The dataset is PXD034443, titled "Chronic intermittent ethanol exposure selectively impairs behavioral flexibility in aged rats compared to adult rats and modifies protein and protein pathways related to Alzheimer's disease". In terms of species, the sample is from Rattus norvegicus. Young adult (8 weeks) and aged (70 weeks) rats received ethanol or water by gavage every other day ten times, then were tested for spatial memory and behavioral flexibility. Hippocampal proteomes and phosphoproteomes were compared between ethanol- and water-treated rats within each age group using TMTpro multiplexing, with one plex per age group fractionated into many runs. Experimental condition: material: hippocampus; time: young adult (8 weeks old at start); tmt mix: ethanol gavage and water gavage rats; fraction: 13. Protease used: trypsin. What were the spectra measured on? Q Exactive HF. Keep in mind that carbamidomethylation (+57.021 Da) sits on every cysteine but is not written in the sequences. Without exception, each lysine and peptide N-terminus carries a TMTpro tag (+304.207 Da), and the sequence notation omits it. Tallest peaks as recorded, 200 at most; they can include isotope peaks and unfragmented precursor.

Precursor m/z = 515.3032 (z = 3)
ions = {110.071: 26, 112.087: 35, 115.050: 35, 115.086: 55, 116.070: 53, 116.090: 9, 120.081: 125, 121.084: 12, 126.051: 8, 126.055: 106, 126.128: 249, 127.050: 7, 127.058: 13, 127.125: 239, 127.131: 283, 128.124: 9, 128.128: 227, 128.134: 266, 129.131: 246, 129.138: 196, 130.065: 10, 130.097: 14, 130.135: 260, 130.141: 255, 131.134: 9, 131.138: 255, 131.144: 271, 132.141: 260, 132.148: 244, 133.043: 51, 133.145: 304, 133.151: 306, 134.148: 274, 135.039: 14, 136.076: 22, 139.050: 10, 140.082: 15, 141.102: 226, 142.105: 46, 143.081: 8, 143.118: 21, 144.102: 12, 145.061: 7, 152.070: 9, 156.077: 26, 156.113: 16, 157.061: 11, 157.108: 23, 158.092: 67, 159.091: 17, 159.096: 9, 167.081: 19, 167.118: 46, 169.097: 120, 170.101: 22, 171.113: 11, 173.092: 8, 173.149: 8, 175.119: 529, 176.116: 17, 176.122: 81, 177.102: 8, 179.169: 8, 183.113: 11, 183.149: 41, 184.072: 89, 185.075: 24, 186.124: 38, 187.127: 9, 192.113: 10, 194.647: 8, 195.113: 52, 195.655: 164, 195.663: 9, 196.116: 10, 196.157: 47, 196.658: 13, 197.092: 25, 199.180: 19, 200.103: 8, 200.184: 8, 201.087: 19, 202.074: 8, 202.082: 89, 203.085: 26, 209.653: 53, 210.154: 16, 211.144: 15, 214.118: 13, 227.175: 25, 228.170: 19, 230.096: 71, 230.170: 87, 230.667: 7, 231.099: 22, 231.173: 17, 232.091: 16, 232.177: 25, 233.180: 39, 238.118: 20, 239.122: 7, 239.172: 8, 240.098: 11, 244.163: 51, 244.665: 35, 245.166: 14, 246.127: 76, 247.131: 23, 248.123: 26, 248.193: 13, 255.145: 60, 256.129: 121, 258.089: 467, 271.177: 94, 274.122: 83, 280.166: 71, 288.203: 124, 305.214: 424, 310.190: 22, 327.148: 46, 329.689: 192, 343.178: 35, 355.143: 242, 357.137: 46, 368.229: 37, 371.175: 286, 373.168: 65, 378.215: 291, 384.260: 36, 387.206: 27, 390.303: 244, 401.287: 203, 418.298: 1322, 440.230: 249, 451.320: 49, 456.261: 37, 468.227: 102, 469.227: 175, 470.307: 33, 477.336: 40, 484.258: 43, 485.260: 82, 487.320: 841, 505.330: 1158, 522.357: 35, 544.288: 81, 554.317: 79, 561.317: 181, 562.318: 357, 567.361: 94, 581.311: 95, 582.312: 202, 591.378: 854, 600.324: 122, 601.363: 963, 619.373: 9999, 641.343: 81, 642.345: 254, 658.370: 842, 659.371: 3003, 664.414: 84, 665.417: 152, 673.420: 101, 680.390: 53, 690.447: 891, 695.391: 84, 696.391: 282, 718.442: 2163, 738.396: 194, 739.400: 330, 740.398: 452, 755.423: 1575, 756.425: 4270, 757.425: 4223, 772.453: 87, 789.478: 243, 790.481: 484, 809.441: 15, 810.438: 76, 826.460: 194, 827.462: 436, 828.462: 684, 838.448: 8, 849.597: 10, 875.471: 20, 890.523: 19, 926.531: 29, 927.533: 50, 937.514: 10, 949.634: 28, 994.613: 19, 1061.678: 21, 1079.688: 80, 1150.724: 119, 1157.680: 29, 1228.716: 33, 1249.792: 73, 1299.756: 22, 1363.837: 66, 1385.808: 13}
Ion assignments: 175.119 -> y1, 288.203 -> y2, 401.287 -> y3, 561.317 -> y4, 658.370 -> y5, 329.689 -> y5^2+, 755.423 -> y6, 378.215 -> y6^2+, 826.460 -> y7, 418.298 -> b1, 505.330 -> b2, 619.373 -> b3, 718.442 -> b4, 789.478 -> b5, 157.108 -> y1-H2O, 158.092 -> y1-NH3, 271.177 -> y2-NH3, 384.260 -> y3-NH3, 544.288 -> y4-NH3, 641.343 -> y5-NH3, 738.396 -> y6-NH3, 487.320 -> b2-H2O, 601.363 -> b3-H2O, 772.453 -> b5-NH3, 390.303 -> a1, 477.336 -> a2, 591.378 -> a3, 690.447 -> a4, 141.102 -> int. AP-CO, 143.118 -> int. VA-CO, 167.118 -> int. PP-CO, 169.097 -> int. AP, 171.113 -> int. VA, 184.072 -> int. SN-H2O, 186.124 -> int. NV-CO, 195.113 -> int. PP, 199.180 -> int. IL-CO, 202.082 -> int. SN, 214.118 -> int. NV, 227.175 -> int. IL, 230.096 -> int. PC-CO, 246.127 -> int. CI-CO, 258.089 -> int. PC, 274.122 -> int. CI, 355.143 -> int. PPC, 371.175 -> int. PCI, 387.206 -> int. CIL, 468.227 -> int. PPCI, 484.258 -> int. PCIL, 581.311 -> int. PPCIL, 112.087 -> immonium R-NH3, 133.043 -> immonium C(cam), 305.214 -> whole tag, 126.128 -> reporter, 127.125 -> reporter, 127.131 -> reporter, 128.124 -> reporter, 128.128 -> reporter, 128.134 -> reporter, 129.131 -> reporter, 129.138 -> reporter, 130.135 -> reporter, 130.141 -> reporter, 131.134 -> reporter, 131.138 -> reporter, 131.144 -> reporter, 132.141 -> reporter, 132.148 -> reporter, 133.145 -> reporter, 133.151 -> reporter, 134.148 -> reporter, 142.105 -> int. AP-CO M+1, 159.096 -> y1-NH3 M+1, 170.101 -> int. AP M+1, 176.122 -> y1 M+1, 185.075 -> int. SN-H2O M+1, 187.127 -> int. NV-CO M+1, 196.116 -> int. PP M+1, 203.085 -> int. SN M+1, 231.099 -> int. PC-CO M+1, 247.131 -> int. CI-CO M+1
Call: LSNVAPPCILR - very high
PTMs: only the fixed ones | Formula: C62[13C]7H119N17[15N]2O18S | Precursor mass error: +0.1 ppm | Explained intensity: 62% | Bond coverage: 10 of 10 | Observed mass: 1542.888 Da | Residues the ladder does not order: none